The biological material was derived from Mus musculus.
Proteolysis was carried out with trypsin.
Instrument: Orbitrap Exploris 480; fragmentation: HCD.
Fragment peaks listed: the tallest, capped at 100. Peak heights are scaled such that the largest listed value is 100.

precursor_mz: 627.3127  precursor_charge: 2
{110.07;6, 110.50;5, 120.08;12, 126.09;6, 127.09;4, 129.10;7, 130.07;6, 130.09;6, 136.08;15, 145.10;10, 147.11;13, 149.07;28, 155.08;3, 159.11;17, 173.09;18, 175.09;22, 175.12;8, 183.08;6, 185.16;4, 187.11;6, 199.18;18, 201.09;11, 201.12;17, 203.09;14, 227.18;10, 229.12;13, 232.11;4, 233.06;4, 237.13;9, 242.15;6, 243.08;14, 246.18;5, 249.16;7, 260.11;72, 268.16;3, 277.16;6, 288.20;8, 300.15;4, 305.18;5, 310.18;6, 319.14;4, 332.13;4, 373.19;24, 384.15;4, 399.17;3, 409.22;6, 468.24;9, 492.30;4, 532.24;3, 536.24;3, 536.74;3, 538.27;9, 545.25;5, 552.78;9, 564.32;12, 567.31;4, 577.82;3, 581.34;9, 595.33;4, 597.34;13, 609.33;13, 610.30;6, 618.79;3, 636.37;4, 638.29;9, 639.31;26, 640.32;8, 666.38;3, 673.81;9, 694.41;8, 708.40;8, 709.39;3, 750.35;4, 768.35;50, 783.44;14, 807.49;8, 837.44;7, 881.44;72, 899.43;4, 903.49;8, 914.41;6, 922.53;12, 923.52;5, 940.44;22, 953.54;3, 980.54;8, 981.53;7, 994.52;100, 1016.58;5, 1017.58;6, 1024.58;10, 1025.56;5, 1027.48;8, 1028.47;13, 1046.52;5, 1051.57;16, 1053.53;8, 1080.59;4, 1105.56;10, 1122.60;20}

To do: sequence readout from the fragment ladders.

The precursor m/z of 627.3127 at charge 2+ translates to a neutral mass of 1252.611 Da.

y ions, from the C-terminus, starting at water plus a proton (19.018):
y1 175.12: +156.10 = R
y3 409.22: +234.10 = maybe A + Y, or F + S, or H + P; order not shown
y4 538.27: +129.05 = E
y5 639.31: +101.04 = T
y6 768.35: +129.04 = E
y7 881.44: +113.09 = L/I
y8 994.52: +113.08 = L/I
Last y ion to whole peptide (MH+): 259.10 = maybe C(+57.02) + V, or M + Q; order not shown

The b ladder begins at 1.007 (a proton) and is read from the N-terminus:
b2 260.11: +259.10 = maybe C(+57.02) + V, or M + Q; order not shown
b3 373.19: +113.08 = L/I

Putting the steps together: [gap 259.10]LLETE[gap 234.10]R. This is not a full sequence. L is written for L/I.

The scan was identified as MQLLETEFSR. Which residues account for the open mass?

MQ weighs 259.099, for the gap of 259.10.
FS weighs 234.100, for the gap of 234.10.
Its calculated mass is 1252.612 Da, and the precursor gives 1252.611.

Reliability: almost certain
Interpreted peaks: immonium F (120.08) | y1 (175.12) | a2 (232.11) | b2-17 (243.08) | b2 (260.11) | b3 (373.19) | y3 (409.22) | y4 (538.27) | y9-18^2 (552.78) | p-17^2 (618.79) | y5 (639.31) | y6-18 (750.35) | y6 (768.35) | y7 (881.44) | y8 (994.52) | y9-17 (1105.56)